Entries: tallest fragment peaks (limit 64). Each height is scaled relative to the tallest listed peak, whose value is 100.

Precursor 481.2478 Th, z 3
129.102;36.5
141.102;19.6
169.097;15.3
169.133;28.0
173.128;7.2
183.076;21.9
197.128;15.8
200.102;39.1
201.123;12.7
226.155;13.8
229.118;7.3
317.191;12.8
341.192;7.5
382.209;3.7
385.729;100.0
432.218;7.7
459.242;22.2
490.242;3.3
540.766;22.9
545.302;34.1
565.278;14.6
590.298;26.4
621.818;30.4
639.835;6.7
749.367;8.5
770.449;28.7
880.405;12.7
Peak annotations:
ion	m/z
y3	317.19
y4	432.22
y5	545.30
y7	770.45
y7(2+)	385.73
y10(2+)	565.28
y11(2+)	621.82
b2	200.10
b2-NH3	183.08
b8-NH3	880.41
internal LD-CO	201.12
internal PK	226.16
internal LD	229.12
Candidates:
  AQLDEDPKLDAAR (confidence 0.99)
Chemical formula: C60H100N18O23; Monoisotopic mass: 1440.7209 Da; Matched intensity: 60%; Bond coverage: 6 of 12; Source protein: Putative beta-barrel assembly-enhancing protease (PP_1232, Q88NH7); Protein's organism: Pseudomonas putida; Neutral mass: 1440.722 Da

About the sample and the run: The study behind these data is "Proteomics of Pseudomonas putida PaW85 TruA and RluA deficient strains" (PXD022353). The sample under study is from Pseudomonas putida KT2440. Sample conditions: strain: PaW85 (KT2440 isogenic); material: whole cells; genotype: truA deletion; medium: M9 glucose + casamino acids; time: mid-log phase. Digestion of the proteins employed trypsin. Source instrument: LTQ Orbitrap XL.